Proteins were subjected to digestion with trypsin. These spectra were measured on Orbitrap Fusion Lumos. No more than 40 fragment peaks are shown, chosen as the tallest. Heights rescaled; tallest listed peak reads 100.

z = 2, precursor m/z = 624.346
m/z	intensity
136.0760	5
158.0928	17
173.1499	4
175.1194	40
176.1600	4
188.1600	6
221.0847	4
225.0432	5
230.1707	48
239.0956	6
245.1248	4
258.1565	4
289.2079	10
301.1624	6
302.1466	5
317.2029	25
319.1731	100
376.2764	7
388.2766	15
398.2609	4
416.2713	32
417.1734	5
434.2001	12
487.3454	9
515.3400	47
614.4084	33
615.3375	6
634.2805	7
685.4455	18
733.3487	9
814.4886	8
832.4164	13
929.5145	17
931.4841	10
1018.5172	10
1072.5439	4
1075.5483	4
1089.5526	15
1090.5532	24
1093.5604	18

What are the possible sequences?
1. (+229.16)-SVVVAEDGSR (prob. 99%)

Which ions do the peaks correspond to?
158.0928 y1-NH3
175.1194 y1
230.1707 intact tag
245.1248 y2-NH3
289.2079 a1
301.1624 y3-H2O
302.1466 y3-NH3
317.2029 b1
319.1731 y3
388.2766 a2
398.2609 b2-H2O
416.2713 b2
417.1734 y4-NH3
434.2001 y4
487.3454 a3
515.3400 b3
614.4084 b4
615.3375 prec-H2O^2
634.2805 y6
685.4455 b5
733.3487 y7
814.4886 b6
832.4164 y8
929.5145 b7
931.4841 y9

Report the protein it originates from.
Gamma-aminobutyric acid receptor subunit alpha-1 (Gabra1, P62812), residues 204 to 213; it is shared, with other genes numbering 1.

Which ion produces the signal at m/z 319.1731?
The ion y3 accounts for m/z 319.1731: the last 3 residues (GSR), charge 1+.